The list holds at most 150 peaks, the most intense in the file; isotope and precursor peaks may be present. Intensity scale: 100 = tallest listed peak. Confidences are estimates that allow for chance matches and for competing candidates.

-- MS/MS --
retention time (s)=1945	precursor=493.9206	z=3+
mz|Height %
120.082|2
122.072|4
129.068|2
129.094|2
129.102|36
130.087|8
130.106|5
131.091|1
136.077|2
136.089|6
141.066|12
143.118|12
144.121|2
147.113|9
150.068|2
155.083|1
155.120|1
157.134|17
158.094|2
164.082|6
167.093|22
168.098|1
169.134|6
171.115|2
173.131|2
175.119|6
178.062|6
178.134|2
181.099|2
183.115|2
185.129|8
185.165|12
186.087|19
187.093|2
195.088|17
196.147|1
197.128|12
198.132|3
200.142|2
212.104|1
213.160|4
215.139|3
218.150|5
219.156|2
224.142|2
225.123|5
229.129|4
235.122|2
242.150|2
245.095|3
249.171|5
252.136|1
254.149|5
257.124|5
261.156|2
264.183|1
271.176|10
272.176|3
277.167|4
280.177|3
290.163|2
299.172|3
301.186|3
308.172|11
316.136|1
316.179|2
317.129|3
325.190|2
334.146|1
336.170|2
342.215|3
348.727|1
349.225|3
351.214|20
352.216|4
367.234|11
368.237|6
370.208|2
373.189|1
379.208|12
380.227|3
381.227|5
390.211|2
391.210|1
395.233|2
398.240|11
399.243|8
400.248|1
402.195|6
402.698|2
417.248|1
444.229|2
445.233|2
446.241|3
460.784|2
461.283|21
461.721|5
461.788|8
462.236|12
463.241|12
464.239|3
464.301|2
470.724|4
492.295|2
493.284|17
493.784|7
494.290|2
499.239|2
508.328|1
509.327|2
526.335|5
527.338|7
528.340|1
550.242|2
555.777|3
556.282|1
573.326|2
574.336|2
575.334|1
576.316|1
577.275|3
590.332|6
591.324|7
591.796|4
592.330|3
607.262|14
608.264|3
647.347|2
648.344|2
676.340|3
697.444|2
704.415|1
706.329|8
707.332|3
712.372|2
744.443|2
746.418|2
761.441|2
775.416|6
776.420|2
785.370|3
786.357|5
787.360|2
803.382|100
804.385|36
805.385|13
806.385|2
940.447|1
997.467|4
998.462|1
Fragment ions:
y1 +R	175.12
y4 +SGA	390.21
y5 +C[Carbamidomethyl]	550.24
y6 +G	607.26
y7 +V	706.33
y8 +P	803.38
y8++	402.20
y9 +H	940.45
y9++	470.72
y10 +G	997.47
y10++	499.24
y11++ +L	555.78
b3 +GGA	186.09
b4 +I	299.17
b5 +A	370.21
y2-NH3	229.13
y8-H2O	785.37
y8-NH3	786.36
y9-H2O++	461.72
a3	158.09
a4	271.18
a5	342.22
internal GAI	242.15
internal PVG	254.15
internal LGH	308.17
internal VGC[Carbamidomethyl]	317.13
internal ALGH	379.21
internal GHPV	391.21
b3 isotope	187.09
y8++ isotope	402.70
y11++ isotope	556.28
y6 isotope	608.26
y7 isotope	707.33
y8-NH3 isotope	787.36
y8 isotope	804.39
y8 2nd isotope	805.39
y8 3rd isotope	806.39
y10 isotope	998.46
Leading candidate: GGAIALGHPVGC[Carbamidomethyl]SGAR
Confidence in the match: confident, 99%
Other contenders: none found
Mods: carbamidomethylation on C12
Formula: C61H102N22O19S
Calculated mass: 1478.7412 Da
Error: -0.9 ppm
Intensity explained: 36%
Bonds covered: 11 of 15
Peptide ends: one end was not made by the enzyme
Order not shown by the fragments: G1-A3, S13-A15

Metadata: The sample: organism: Clostridium kluyveri-dominated enrichment culture; material: cell pellet; medium: mineral medium. Digestion protease: trypsin. Instrument: Q Exactive; fragmentation: HCD.